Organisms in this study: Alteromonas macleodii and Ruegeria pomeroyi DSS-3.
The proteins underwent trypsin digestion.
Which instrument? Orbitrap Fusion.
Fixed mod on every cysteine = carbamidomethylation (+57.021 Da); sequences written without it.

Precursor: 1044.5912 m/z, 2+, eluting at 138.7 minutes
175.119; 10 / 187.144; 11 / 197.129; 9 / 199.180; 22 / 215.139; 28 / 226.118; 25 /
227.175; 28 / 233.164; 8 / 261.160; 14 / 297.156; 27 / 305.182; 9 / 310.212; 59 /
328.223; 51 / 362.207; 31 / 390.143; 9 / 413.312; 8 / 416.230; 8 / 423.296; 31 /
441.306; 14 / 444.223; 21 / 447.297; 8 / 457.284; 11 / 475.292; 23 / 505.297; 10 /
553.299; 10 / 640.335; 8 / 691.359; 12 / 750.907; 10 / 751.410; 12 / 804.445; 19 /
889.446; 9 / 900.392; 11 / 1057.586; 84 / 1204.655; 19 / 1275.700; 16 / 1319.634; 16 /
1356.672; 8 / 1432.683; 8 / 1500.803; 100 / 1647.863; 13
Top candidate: IITLFPQAFPGVLGESLTGK
Est. probability: 0.99
Close rivals: none
Formula: C99H158N22O27
Theoretical neutral mass: 2087.1667 Da
Explained intensity: 87%
Bonds covered: 11 of 19
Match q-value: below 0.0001
Protein match: tRNA (guanine-N(1)-)-methyltransferase (trmD, Q5LNE6)
Position in protein: 15-34
Protein's organism: Ruegeria pomeroyi
Neutral mass: 2087.168 Da
Order not fixed by the main ion series: P6-Q7, P10-V12, G14-E15, S16-L17, T18-K20
Peak assignments: 1500.803 = y15, 1057.586 = y11, 310.212 = b3-H2O, 328.223 = b3, 362.207 = TLF internal, 423.296 = b4-H2O, 227.175 = b2, 215.139 = IT internal, 297.156 = PQA internal, 226.118 = PQ internal, 475.292 = ITLF internal, 199.180 = a2, 444.223 = FPQA internal, 1204.655 = y12, 804.445 = y8, 1275.700 = y13, 441.306 = b4, 261.160 = LF internal, 1647.863 = y16, 751.410 = y15++ isotope, 691.359 = y7, 187.144 = IT-CO internal, 750.907 = y15++, 505.297 = y5, 553.299 = PGVLGE internal, 197.129 = IT-H2O internal, 305.182 = y3, 233.164 = LF-CO internal, 413.312 = a4